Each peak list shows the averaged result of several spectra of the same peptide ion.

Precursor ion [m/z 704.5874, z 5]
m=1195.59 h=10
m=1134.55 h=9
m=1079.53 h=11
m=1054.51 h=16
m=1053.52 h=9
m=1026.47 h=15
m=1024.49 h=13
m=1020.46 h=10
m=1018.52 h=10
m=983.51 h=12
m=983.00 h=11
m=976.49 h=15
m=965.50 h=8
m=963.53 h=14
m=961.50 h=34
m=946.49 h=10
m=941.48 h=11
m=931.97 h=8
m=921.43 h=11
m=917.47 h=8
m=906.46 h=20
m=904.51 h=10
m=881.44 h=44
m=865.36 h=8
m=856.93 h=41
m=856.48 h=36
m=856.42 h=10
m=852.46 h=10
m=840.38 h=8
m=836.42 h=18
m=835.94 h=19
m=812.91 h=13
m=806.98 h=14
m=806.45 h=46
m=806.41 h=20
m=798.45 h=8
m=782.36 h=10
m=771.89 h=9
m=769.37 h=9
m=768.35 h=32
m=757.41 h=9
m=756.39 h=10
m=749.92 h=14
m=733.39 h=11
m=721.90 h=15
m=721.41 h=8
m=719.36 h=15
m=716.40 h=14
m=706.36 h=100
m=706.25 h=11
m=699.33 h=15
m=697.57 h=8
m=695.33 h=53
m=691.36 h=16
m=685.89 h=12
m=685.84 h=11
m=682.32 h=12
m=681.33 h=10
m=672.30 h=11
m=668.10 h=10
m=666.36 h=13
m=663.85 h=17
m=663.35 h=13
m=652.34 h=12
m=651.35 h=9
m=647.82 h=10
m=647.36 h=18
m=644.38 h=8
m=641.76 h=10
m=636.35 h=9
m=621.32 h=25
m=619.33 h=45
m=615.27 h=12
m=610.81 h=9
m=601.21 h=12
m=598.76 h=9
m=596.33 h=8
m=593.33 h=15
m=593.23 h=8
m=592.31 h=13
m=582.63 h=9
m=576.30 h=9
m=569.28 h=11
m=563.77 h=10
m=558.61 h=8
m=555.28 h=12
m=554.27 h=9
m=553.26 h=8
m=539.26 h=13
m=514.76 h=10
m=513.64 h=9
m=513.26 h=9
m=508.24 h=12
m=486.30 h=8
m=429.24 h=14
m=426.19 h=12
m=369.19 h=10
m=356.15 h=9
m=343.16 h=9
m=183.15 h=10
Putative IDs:
#1 GPPQQINTKPPIVALGPVSNVSSPIAVNAERPDR	0.90
Elemental formula: C154H256N46O48
Theoretical neutral mass: 3517.9005 Da
Share of listed intensity explained: 28%
Bonds covered: 13 of 33
Order not shown by the fragments: G1-Q5, N7-T8, P10-I12, P17-V18, N20-V21, P24-R34
Annotation: 369.19 y3-H2O | 508.24 b5 | 593.33 a6 | 610.81 y11-NH3^2 | 619.33 y11^2 | 621.32 b6 | 636.35 b12^2 | 685.89 b13^2 | 706.36 y13^2 | 721.41 b14^2 | 721.90 b14^2 iso1 | 806.45 b16^2 | 812.91 y15^2 | 836.42 b8 | 840.38 y7-NH3 | 852.46 y25^3 | 856.42 y16^2 | 904.51 b18^2 | 946.49 b9-H2O | 983.00 y19^2 | 983.51 y19^2 iso1

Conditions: The sample derives from Zea mays. Which fragmentation method? CID.